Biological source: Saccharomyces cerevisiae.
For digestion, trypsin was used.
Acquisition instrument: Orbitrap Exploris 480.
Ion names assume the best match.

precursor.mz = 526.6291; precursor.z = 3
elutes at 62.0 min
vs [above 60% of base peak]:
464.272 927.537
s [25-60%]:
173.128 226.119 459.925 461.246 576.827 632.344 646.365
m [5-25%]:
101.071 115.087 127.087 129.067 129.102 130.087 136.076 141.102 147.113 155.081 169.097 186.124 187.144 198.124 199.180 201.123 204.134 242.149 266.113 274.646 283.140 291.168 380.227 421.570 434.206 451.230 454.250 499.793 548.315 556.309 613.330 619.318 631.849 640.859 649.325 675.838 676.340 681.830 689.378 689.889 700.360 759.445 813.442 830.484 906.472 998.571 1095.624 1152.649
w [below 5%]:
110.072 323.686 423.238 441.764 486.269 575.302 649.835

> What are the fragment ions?
461.246 [y4]; 646.365 [y5]; 323.686 [y5^2+]; 759.445 [y6]; 380.227 [y6^2+]; 830.484 [y7]; 927.537 [y8]; 464.272 [y8^2+]; 998.571 [y9]; 499.793 [y9^2+]; 1095.624 [y10]; 548.315 [y10^2+]; 1152.649 [y11]; 576.827 [y11^2+]; 640.859 [y12^2+]; 689.378 [y13^2+]; 459.925 [y13^3+]; 201.123 [b2]; 631.849 [y12-H2O^2+]; 632.344 [y12-NH3^2+]; 173.128 [a2]; 127.087 [int. GP-CO]; 141.102 [int. PA-CO]; 155.081 [int. GP]; 169.097 [int. PA]; 198.124 [int. PQ-CO]; 226.119 [int. PQ]; 283.140 [int. PQG]; 451.230 [int. PQGPA]; 101.071 [imm(Q)]

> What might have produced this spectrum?
#1 SLPQGPAPAIK[Carbamidomethyl]ANTR 0.90